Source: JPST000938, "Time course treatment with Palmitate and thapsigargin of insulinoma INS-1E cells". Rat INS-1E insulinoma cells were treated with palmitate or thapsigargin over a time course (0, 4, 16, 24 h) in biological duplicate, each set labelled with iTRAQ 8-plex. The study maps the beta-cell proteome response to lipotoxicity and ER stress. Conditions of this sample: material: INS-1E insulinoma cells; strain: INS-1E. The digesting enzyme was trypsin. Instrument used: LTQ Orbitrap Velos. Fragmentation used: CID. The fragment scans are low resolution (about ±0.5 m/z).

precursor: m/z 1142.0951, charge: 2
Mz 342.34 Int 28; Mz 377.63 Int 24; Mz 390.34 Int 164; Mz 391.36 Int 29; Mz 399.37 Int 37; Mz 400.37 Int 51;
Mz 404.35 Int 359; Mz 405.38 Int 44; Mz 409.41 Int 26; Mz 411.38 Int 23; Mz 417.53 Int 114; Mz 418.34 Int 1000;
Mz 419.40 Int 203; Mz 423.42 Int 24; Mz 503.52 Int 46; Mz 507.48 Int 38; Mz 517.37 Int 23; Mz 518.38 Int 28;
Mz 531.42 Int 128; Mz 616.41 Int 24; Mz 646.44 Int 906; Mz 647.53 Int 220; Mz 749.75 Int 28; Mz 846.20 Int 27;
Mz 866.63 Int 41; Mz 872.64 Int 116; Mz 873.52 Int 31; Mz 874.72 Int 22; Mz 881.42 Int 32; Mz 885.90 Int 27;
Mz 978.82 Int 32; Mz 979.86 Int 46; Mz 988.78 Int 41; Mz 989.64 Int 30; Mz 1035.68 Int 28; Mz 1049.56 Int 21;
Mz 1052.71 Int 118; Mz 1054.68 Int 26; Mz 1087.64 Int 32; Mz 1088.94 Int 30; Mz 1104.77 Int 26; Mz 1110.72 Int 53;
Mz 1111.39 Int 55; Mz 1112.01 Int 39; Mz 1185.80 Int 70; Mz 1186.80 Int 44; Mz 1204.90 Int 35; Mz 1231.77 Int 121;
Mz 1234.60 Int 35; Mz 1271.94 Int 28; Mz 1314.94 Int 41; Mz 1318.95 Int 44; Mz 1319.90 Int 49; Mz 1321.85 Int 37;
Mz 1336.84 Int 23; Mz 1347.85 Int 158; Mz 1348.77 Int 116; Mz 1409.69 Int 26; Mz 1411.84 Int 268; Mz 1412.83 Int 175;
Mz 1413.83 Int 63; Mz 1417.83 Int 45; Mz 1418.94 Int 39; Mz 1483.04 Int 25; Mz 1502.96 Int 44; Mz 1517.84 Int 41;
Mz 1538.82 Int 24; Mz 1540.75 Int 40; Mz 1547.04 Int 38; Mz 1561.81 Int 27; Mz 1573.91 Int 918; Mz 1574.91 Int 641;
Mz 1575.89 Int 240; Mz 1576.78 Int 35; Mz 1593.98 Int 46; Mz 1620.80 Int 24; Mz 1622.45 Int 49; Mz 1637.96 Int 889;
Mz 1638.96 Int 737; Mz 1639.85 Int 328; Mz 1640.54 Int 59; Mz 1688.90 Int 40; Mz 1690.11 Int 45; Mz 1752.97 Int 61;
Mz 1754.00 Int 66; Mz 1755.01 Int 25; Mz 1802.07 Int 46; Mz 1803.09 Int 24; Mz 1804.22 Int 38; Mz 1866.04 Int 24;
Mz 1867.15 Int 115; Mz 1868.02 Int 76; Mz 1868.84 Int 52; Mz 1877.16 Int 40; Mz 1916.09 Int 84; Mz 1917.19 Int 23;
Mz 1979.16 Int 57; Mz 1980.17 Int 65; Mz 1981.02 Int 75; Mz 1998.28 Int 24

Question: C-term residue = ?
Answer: Residue: arginine (R).

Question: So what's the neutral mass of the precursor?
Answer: The m/z less the proton mass (1.00728), all multiplied by 2, is 2282.176 Da.

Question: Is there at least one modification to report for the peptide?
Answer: Yes, the peptide has an iTRAQ 8-plex tag on the N-terminus and oxidation on M11.

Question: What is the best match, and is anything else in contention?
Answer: [+304.2054]-LLDPEPYVGEM[+15.9949]STATLAR
P(correct): 99%
Alternative assignments: -

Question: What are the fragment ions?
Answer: 342.34 is y3-NH3, 390.34 is a1, 418.34 is b1, 419.40 is b1+i, 503.52 is a2, 531.42 is y5 or b2, 646.44 is b3, 647.53 is b3+i, 866.63 is y8, 872.64 is b5, 873.52 is b5+i, 1052.71 is y10, 1104.77 is a7, 1231.77 is b8, 1411.84 is y13, 1412.83 is y13+i, 1417.83 is b10, 1418.94 is b10+i, 1540.75 is y14, 1620.80 is y15-NH3, 1637.96 is y15, 1638.96 is y15+i, 1866.04 is y17

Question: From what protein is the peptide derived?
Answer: Cullin-associated NEDD8-dissociated protein 2 (Cand2, Q9R0L4, Rattus norvegicus), residues 597 to 614.